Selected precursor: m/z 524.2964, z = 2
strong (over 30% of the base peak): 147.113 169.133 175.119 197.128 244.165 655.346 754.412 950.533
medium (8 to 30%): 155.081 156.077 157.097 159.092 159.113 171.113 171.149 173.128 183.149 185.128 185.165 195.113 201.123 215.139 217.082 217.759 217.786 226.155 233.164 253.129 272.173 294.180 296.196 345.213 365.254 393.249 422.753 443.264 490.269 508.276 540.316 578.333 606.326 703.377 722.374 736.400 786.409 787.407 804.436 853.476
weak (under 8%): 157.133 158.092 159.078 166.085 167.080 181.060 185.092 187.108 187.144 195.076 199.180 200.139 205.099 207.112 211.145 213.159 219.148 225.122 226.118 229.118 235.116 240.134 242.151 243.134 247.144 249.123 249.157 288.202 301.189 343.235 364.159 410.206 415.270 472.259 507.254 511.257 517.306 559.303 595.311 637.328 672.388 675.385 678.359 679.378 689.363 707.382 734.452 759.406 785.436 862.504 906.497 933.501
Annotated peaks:
147.113,y1
195.113,b2
226.155,y2-H2O
244.165,y2
294.180,b3
296.196,PVV internal
345.213,y3
365.254,a4
393.249,b4
410.206,VFY internal
443.264,PVVF internal
490.269,y4-H2O
508.276,y4
511.257,VFYT internal
540.316,b5
606.326,PVVFY internal
637.328,y5-H2O
655.346,y5
675.385,a6
703.377,b6
736.400,y6-H2O
754.412,y6
786.409,b7-H2O
804.436,b7
853.476,y7
933.501,y8-NH3
950.533,y8
Suggested sequence: PPVVFYTPK, probability 0.99
Modified residues: none | Calculated mass: 1046.5801 Da | Precursor mass error: -1.7 ppm | Cleavages seen: 8 of 8 | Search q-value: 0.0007 | From protein: Pre-mRNA-processing-splicing factor 8 (PRPF8, Q6P2Q9) | Position in protein: 1312-1320 | Species: Homo sapiens | Neutral mass: 1046.578 Da

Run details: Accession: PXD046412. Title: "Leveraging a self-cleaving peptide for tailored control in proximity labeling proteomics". Source species: Homo sapiens. Sample details: material: cells; extract: streptavidin pull-down of biotinylated proteins. Proteins were digested with trypsin. Which instrument? Q Exactive HF. Where isotope peaks gave a fragment's charge, it was converted to its singly charged m/z.